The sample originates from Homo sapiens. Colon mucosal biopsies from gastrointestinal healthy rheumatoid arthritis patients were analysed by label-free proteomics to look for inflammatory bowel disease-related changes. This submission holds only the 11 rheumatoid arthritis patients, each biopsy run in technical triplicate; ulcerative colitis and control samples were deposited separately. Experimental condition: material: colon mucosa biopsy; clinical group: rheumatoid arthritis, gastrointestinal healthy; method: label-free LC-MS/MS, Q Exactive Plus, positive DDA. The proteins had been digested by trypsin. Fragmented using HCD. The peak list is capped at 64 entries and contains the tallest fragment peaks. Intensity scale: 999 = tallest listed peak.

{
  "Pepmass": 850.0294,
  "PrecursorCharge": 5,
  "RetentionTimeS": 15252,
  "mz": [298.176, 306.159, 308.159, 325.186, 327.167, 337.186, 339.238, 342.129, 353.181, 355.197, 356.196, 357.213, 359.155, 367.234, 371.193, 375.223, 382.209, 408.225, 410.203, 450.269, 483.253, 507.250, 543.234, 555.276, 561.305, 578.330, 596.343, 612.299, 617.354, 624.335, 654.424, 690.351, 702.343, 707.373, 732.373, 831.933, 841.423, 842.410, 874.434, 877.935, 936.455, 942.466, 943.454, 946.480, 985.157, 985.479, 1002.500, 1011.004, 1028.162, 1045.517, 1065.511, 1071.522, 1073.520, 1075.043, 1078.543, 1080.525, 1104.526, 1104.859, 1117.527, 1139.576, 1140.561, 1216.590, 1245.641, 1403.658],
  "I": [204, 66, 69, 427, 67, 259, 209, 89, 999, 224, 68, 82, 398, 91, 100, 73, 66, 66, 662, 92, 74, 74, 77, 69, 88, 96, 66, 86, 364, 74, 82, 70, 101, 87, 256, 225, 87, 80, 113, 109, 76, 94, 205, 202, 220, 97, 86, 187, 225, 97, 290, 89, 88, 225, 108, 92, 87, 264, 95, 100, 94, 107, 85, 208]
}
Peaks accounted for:
  298.176 int(PVT)
  353.181 int(EQL-H2O)
  355.197 int(GPVT)
  357.213 y3-H2O
  359.155 int(TQE)
  367.234 int(LGPV)
  371.193 int(EQL)
  375.223 y3
  555.276 int(PVTQE)
  617.354 y5
  702.343 int(PVTQEF)
  732.373 y6
  946.480 y16++
  985.157 y24+++
  1002.500 y17-NH3++
  1011.004 y17++
  1028.162 y25+++
  1075.043 y18++
  1078.543 y9
  1104.526 y27+++
  1104.859 y27+++ isotope
  1139.576 y19++
  1403.658 y23++
Call: [Acetyl]-LREQLGPVTQEFWDNLEKETEGLRQEMSKDLEEVK
Estimated confidence: high
PTMs: acetylation on the N-terminus
Chemical formula: C184H293N49O64S
Explained intensity: 49%
Bond coverage: 12 of 34
Source protein: Apolipoprotein A-I (APOA1, P02647)
Measured neutral mass: 4245.111 Da
Residues whose order the peaks leave open: L1-V8, T9-Q10, W13-L16, T20-E26, M27-K29, L31-E32, E33-K35